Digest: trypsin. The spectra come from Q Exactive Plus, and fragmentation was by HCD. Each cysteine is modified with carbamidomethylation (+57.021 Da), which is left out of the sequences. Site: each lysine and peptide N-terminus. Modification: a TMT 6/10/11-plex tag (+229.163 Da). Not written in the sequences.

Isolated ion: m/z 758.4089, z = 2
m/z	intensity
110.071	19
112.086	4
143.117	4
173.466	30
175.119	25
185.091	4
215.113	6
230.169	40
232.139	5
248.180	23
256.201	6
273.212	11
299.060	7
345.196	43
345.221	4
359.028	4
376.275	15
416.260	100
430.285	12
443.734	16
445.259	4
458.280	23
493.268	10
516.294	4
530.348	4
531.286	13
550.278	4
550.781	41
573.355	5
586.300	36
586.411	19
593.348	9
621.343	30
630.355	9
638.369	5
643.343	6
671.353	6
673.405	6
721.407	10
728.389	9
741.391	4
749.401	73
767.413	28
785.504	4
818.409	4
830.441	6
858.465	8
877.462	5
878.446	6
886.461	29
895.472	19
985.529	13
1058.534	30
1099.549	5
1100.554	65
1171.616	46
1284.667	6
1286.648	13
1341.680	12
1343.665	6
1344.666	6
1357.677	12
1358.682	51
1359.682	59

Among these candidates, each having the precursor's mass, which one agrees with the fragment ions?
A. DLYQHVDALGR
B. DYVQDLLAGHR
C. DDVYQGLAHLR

A
Looking at matched b and y ions, we get 22 for A, 5 for B and 5 for C.

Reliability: 0.99
What each peak is: 175.119 is y1; 232.139 is y2; 345.221 is y3; 416.260 is y4; 531.286 is y5; 630.355 is y6; 767.413 is y7; 895.472 is y8; 1058.534 is y9; 345.196 is b1; 458.280 is b2; 621.343 is b3; 749.401 is b4; 886.461 is b5; 443.734 is b5^2; 985.529 is b6; 493.268 is b6^2; 1100.554 is b7; 550.781 is b7^2; 586.300 is b8^2; 1284.667 is b9; 671.353 is b10^2; 215.113 is y2-NH3; 877.462 is y8-H2O; 878.446 is y8-NH3; 430.285 is a2; 593.348 is a3; 721.407 is a4; 858.465 is a5; 110.071 is immonium H; 112.086 is immonium R-NH3; 230.169 is intact tag